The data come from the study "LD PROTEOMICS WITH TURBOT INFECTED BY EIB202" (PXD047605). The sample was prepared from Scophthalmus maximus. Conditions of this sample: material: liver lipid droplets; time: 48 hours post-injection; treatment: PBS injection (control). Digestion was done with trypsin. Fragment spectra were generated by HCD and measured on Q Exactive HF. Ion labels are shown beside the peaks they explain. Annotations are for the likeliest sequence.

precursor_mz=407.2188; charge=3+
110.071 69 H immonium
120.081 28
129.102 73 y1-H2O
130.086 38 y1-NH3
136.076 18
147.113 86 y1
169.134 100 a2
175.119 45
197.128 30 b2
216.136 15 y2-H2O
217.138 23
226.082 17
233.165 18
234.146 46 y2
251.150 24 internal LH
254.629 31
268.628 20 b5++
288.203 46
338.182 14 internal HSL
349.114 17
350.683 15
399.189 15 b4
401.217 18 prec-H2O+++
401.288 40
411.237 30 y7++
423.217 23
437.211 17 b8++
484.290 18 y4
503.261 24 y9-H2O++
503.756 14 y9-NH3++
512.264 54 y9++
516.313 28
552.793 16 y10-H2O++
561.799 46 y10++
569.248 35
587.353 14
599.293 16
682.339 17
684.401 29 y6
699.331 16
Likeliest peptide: PVSDHSLHLSK (almost certain)
Formula: C53H86N16O17 | Calculated mass: 1218.6357 Da | Explained intensity: 64% | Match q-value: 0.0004 | Neutral mass: 1218.635 Da | Residues whose order the peaks leave open: S3-D4, S6-L7